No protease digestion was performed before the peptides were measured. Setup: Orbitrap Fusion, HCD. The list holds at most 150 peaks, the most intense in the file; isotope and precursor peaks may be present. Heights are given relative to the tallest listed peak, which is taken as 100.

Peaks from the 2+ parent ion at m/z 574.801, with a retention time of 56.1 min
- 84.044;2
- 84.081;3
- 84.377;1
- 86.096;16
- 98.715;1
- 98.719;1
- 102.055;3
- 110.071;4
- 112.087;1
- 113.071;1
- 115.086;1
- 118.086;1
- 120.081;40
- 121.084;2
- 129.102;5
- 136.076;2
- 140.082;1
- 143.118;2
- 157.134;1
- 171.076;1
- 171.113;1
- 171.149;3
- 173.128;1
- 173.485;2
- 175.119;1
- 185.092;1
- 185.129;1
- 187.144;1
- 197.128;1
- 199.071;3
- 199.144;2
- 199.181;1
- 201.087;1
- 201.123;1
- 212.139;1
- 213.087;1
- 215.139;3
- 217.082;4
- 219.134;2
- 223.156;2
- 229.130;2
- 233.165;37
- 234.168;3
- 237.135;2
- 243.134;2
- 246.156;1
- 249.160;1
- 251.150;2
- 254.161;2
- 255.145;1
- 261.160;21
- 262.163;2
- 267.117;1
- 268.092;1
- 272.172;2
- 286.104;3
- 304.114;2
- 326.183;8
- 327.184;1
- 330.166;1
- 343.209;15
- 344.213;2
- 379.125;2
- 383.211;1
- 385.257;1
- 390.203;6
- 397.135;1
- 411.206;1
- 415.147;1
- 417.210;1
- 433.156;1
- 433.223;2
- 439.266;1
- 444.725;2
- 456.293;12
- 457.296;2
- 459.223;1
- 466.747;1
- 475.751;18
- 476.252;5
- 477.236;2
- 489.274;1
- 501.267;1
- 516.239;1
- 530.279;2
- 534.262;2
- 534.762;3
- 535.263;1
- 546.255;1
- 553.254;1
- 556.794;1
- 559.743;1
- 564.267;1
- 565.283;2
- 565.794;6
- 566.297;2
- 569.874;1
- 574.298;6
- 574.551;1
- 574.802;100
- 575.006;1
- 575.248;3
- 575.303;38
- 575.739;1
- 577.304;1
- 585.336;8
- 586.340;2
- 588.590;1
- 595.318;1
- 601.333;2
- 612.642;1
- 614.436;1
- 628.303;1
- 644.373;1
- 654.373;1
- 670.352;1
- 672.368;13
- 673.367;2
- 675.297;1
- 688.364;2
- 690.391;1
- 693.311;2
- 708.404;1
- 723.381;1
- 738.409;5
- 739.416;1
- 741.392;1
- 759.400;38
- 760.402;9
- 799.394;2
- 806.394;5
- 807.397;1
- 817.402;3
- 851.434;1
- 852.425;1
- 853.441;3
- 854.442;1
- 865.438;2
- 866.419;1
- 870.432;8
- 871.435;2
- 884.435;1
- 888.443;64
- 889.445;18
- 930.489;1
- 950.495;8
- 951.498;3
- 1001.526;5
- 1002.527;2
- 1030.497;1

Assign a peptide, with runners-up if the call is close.
FLESSELPRA, probability 0.99

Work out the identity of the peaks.
precursor++ (574.802); y(8) (888.443); Imm-F (120.081); precursor++ iso1 (575.303); y(7) (759.400); a(2) (233.165); b(2) (261.160); y(8) iso1 (889.445); Imm-L/I (86.096); y(3) (343.209); y(6) (672.368); y(4) (456.293); y(7) iso1 (760.402); y(3)-NH3 (326.183); y(8)-H2O (870.432); y(5) (585.336); b(3) (390.203); precursor-H2O++ (565.794); y(9) (1001.526); b(7) (806.394); int ES (217.082); Imm-E (102.055); a(2) iso1 (234.168); int ES-H2O (199.071); int ESS-H2O (286.104); int LE-CO (215.139); y(8)++ (444.725); int LE (243.134); y(2)-NH3 (229.130); y(8)-H2O iso1 (871.435); precursor-H2O++ iso1 (566.297); b(4) (477.236); Imm-F iso1 (121.084); y(3) iso1 (344.213); b(6) (693.311); y(5) iso1 (586.340); y(9) iso1 (1002.527); y(6) iso1 (673.367); b(9)++ (530.279); int ESS (304.114); Imm-E-H2O (84.044); b(2) iso1 (262.163); int PR (254.161); y(4) iso1 (457.296); y(9)++ (501.267); b(7) iso1 (807.397); y(2) (246.156); b(5) (564.267); y(4)-NH3 (439.266); y(7)-H2O (741.392); int LES (330.166); b(4)-H2O (459.223); b(5)-H2O (546.255); b(6)-H2O (675.297); Imm-R-NH3 (112.087); int ESSE (433.156); y(3)-NH3 iso1 (327.184)